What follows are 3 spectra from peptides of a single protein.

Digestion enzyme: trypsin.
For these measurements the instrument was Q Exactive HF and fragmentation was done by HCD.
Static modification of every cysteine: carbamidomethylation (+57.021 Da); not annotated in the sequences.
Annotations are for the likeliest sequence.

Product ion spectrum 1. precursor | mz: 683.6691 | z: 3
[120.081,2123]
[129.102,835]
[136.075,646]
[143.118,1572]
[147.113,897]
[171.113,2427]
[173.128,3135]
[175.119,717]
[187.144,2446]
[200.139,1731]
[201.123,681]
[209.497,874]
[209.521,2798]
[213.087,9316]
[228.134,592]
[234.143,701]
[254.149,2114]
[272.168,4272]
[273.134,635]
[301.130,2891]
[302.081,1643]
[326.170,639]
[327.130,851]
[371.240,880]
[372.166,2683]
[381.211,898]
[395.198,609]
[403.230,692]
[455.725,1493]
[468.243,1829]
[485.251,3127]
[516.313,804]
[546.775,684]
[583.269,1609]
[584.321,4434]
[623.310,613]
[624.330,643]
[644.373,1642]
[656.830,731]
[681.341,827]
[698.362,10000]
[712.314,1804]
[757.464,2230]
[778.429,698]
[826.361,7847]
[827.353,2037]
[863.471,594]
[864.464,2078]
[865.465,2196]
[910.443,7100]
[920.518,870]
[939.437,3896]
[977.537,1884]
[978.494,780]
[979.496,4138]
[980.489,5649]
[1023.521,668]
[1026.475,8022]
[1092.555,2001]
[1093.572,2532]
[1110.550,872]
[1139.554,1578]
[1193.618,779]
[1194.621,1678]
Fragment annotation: y1 (147.11); y2 (234.14); y3 (381.21); y4 (468.24); y5 (583.27); y6 (712.31); y7 (826.36); y8 (939.44); y9 (1026.48); y10 (1139.55); b2 (301.13); b3 (372.17); b4 (485.25); b5 (584.32); b6 (698.36); b8 (910.44); b8²⁺ (455.73); b9 (1023.52); b10 (1110.55); y1-H2O (129.10); b6-NH3 (681.34); b10-H2O (1092.56); b10-H2O²⁺ (546.78); a2 (273.13); int IS-CO (173.13); int LN-CO (200.14); int IS (201.12); int PD (213.09); int LN (228.13); int PDI (326.17); int NPD (327.13); Imm-F (120.08); Imm-Y (136.08)
Leading candidate: YHAIVNPDISLNEDSFSK
P(correct): 0.99

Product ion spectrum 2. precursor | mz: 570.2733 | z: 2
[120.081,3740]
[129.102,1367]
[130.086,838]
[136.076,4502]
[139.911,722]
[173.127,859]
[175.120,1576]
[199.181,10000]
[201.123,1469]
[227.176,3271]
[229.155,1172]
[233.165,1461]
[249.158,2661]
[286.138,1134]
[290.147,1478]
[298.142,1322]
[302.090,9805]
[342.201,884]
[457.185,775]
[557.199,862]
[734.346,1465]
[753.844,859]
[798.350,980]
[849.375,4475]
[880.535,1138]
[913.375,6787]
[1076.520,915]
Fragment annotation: y1 (175.12); y2 (290.15); y6 (798.35); y7 (913.38); y7²⁺ (457.19); b2 (227.18); b3 (342.20); y6-CH4SO (734.35); y7-CH4SO (849.38); a2 (199.18); Imm-F (120.08)
Leading candidate: IIDFM[Oxidation]VDDR
P(correct): 0.99

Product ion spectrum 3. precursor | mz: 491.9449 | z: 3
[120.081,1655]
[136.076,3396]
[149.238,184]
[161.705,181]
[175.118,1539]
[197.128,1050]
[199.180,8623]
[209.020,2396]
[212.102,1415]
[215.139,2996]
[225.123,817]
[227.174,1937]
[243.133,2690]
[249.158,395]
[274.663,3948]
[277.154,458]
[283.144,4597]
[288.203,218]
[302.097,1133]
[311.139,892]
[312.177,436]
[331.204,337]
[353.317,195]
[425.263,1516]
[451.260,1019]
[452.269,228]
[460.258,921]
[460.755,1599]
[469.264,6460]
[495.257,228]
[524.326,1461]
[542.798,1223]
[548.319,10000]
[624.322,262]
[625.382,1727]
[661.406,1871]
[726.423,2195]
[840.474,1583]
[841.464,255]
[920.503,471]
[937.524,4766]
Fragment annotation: y1 (175.12); y2 (312.18); y3 (425.26); y4 (524.33); y5 (625.38); y6 (726.42); y7 (840.47); y8 (937.52); y8²⁺ (469.26); y9²⁺ (542.80); y10²⁺ (624.32); b2 (227.17); y8-NH3 (920.50); y8-H2O²⁺ (460.26); y8-NH3²⁺ (460.76); a2 (199.18); int PN (212.10); int IY-CO (249.16); int IY (277.15); int YF-CO (283.14); int YF (311.14); Imm-F (120.08); Imm-Y (136.08)
Leading candidate: LIYFPNTTVLHR
P(correct): 0.99

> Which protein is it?
Glycosyl transferase family 2 (BSQ49_04345, A0A3S6QX95, Liquorilactobacillus hordei).

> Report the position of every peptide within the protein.
YHAIVNPDISLNEDSFSK (89-106), IIDFMVDDR (107-115), LIYFPNTTVLHR (217-228).

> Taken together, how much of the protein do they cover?
Residues covered: 39; residues in the protein: 259; coverage: 15%.